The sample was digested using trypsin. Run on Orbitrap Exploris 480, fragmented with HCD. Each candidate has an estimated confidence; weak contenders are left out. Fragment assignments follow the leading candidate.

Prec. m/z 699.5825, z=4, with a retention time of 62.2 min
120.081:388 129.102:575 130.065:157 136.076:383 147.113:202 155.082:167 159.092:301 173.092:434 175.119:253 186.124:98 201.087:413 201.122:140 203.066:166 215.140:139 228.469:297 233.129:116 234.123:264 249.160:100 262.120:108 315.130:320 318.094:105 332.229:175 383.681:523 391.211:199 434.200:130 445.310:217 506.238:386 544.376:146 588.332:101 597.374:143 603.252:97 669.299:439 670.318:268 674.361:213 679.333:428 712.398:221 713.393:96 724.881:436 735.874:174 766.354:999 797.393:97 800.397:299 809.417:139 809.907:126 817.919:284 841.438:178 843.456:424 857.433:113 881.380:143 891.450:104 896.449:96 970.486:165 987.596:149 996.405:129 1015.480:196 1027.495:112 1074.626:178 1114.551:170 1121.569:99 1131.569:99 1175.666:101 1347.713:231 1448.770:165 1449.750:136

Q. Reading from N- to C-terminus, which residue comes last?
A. Arginine [R].

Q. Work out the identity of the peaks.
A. y1 = 175.119; y3 = 391.211; y4 = 506.238; y5 = 669.299; y6 = 766.354; y6++ = 383.681; y7 = 881.380; y8 = 996.405; b5 = 597.374; b6 = 712.398; b7 = 841.438; b8 = 970.486; b9 = 1027.495; b12++ = 679.333; b13++ = 735.874; b14++ = 800.397; b18++ = 1015.480; b2-NH3++ = 120.081; b16-H2O++ = 891.450; internal LS = 201.122; internal SD = 203.066; internal SDD = 318.094; imm(Y) = 136.076

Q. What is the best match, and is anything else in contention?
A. VRVLEDEEGSKDIELSDDPYDCIR 0.99
Likely also present: AENFWTGDTSSDQLVLGKK (3+, m/z 699.35): y1 = 147.113; b2 = 201.087; b3 = 315.130; y3 = 332.229; y4 = 445.310; y11 = 1175.666; y13 = 1347.713